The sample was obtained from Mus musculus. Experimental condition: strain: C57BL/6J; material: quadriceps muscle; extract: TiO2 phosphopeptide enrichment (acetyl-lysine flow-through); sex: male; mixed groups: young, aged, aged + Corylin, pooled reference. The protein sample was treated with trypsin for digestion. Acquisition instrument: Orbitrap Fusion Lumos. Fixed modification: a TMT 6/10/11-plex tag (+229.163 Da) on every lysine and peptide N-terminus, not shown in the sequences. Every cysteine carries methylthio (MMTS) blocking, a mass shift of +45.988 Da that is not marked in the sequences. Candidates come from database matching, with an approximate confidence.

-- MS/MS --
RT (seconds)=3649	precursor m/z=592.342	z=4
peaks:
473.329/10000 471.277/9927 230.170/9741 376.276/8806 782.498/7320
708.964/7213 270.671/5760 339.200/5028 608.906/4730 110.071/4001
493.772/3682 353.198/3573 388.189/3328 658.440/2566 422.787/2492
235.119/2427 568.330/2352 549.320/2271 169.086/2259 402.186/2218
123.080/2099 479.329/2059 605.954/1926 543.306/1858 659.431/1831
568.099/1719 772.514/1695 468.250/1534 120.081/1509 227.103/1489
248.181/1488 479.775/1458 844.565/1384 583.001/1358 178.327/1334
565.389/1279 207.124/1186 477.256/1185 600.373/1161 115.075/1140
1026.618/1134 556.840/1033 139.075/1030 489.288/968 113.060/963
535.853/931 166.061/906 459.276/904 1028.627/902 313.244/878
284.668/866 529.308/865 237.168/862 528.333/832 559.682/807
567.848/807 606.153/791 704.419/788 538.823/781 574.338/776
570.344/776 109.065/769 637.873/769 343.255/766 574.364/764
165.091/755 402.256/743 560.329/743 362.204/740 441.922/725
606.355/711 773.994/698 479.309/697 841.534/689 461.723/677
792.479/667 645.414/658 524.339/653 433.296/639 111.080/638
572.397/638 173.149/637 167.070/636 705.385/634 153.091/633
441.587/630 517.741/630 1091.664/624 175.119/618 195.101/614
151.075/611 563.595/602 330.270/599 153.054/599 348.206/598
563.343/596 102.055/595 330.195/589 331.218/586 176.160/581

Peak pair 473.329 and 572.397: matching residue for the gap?
With a residue mass of 99.068, valine (V) matches the gap of 99.068.

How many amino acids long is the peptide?
15 residues in total.

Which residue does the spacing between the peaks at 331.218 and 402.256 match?
Measured gap 71.038 versus residue mass 71.037: a match to alanine (A).

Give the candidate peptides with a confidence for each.
TAS[Phospho]PHFTVSKISVPK
Estimated confidence: 99%

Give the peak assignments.
Imm-H (110.071), Imm-F (120.081), int. PH-CO (207.124), whole tag (230.170), int. PH (235.119), y2 2+ (237.168), b1 (331.218), b5-H3PO4 2+ (353.198), y1 (376.276), b5 2+ (402.186), b2 (402.256), b3-H3PO4 (471.277), y2 (473.329), b7-H3PO4 2+ (477.256), y6 2+ (565.389), parent-H3PO4 4+ (567.848), parent-H3PO4 4+ isotope (568.099), b4-H3PO4 (568.330), y3 (572.397), y7 2+ (608.906), int. TVSK (645.414), y8 2+ (658.440), y4 (659.431), b5-H3PO4 (705.385), y9 2+ (708.964), y5 (772.514), y10 2+ (782.498)